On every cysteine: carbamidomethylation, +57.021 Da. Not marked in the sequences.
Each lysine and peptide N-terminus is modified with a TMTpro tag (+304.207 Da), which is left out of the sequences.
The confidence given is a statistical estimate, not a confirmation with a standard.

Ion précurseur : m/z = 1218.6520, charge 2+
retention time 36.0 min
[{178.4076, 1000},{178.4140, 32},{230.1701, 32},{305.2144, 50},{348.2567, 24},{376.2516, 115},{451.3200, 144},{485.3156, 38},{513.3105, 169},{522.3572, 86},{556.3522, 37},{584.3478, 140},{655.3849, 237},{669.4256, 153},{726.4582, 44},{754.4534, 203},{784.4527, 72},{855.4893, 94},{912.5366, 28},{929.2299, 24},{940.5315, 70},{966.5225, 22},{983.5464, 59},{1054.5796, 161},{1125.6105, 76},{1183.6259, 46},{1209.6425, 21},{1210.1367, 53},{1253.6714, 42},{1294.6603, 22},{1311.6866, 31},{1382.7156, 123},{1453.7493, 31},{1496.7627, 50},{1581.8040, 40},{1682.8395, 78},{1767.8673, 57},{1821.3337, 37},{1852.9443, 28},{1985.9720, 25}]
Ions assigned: 451.3200 [y1 +K], 522.3572 [y2 +A], 669.4256 [y3 +F], 784.4527 [y4 +D], 855.4893 [y5 +A], 983.5464 [y6 +Q], 1183.6259 [y8 +EA], 1311.6866 [y9 +Q], 1496.7627 [y11 +NA], 1682.8395 [y12 +W], 1852.9443 [y14 +AV], 376.2516 [b1 +A], 513.3105 [b2 +H], 584.3478 [b3 +A], 655.3849 [b4 +A], 754.4534 [b5 +V], 940.5315 [b6 +W], 1054.5796 [b7 +N], 1125.6105 [b8 +A], 1253.6714 [b9 +Q], 1382.7156 [b10 +E], 1453.7493 [b11 +A], 1581.8040 [b12 +Q], 1767.8673 [b14 +AD], 1985.9720 [b16 +FA], 966.5225 [y6-NH3], 1294.6603 [y9-NH3], 348.2567 [a1], 485.3156 [a2], 556.3522 [a3], 726.4582 [a5], 912.5366 [a6], 1209.6425 [parent-H2O++], 1210.1367 [parent-NH3++], 305.2144 [cleaved tag]
Best candidate: AHAAVWNAQEAQADFAK [0.99]
Elemental formula: C97[13C]14H168N26[15N]4O31
Calculated mass: 2435.2843 Da
Source protein: AH receptor-interacting protein (AIP, O00170)
Species: Homo sapiens
Precursor neutral mass: 2435.289 Da
Stretches of unproven order: none

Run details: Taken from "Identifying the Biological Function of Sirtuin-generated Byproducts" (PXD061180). In terms of species, the sample is from Homo sapiens. Sample conditions: strain: HCT116; material: cell lysate; extract: soluble fraction after 48-58 °C heat gradient; multiplexed treatments: water control, O-acetyl-ADP-ribose, ADP-ribose, nicotinamide, NAD, AMP (1 mM each). Proteins were cut into peptides with trypsin. Fragmentation was carried out by HCD, with Orbitrap Fusion Lumos as the instrument.